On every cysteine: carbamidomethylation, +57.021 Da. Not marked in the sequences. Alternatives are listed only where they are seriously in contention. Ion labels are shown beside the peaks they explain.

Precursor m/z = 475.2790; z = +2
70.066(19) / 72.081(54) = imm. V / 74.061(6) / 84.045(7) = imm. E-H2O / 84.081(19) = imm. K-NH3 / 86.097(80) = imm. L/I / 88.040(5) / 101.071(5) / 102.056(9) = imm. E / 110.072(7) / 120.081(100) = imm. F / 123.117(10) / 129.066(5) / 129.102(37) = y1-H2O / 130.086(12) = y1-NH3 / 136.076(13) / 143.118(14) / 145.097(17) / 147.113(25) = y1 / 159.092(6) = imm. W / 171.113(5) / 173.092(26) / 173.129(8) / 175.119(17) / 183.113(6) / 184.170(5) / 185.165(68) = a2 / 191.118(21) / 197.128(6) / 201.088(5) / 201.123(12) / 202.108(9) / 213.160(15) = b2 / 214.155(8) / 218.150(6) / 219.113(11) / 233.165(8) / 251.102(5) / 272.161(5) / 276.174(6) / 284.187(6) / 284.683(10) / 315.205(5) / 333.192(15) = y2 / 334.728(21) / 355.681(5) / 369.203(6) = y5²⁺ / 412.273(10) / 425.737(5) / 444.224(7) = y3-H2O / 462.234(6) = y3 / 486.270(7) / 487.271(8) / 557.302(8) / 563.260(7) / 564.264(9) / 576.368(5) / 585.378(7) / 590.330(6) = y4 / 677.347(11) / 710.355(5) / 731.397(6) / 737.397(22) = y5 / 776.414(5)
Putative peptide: VIFKEWK (confidence 99%)
Molecular formula: C48H72N10O10
Theoretical neutral mass: 948.5433 Da
Explained intensity: 55%
Precursor neutral mass: 948.543 Da
Residues whose order the peaks leave open: V1-I2

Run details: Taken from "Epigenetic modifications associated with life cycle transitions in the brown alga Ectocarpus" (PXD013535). Organism of origin: Ectocarpus siliculosus. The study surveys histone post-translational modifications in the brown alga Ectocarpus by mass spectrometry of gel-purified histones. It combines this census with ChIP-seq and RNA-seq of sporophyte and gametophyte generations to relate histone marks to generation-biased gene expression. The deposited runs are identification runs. Digestion: trypsin. Which instrument and fragmentation? Q Exactive HF-X and HCD.